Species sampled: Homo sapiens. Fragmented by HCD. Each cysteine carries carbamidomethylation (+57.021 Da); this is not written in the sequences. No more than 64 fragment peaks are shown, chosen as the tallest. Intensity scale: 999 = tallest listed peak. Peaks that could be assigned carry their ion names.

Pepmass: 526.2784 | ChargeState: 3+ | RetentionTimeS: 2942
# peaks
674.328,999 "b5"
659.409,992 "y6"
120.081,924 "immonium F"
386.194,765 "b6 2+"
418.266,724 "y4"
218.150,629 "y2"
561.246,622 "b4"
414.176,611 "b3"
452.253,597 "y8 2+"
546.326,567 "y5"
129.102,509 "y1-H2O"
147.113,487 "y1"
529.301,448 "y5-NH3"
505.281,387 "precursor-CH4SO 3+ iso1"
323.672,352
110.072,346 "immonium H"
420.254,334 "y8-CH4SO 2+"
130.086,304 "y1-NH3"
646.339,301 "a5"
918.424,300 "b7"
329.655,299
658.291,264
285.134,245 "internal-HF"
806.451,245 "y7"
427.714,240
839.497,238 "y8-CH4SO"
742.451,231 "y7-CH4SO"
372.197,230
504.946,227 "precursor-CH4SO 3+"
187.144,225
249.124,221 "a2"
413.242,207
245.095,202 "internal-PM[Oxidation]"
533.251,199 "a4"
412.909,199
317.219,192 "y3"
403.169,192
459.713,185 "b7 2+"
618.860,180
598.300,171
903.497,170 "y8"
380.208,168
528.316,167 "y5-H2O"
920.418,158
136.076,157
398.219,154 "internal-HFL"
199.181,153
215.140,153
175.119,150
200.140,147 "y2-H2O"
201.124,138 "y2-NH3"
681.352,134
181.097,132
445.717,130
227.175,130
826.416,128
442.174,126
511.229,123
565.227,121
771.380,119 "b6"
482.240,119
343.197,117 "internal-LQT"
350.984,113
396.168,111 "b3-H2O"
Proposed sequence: FEHFLPM[Oxidation]LQTVAK
Assignment confidence: 99%
Could also be: n/a
Mods: oxidation on M7 | Elemental formula: C74H113N17O19S | Theoretical neutral mass: 1575.8119 Da | Precursor mass error: +0.9 ppm | Source protein: Myosin light polypeptide 6 (MYL6, P60660) | Location: 67-79 | Taxon: Homo sapiens | Neutral mass: 1575.813 Da | Order not fixed by the main ion series: F1-H3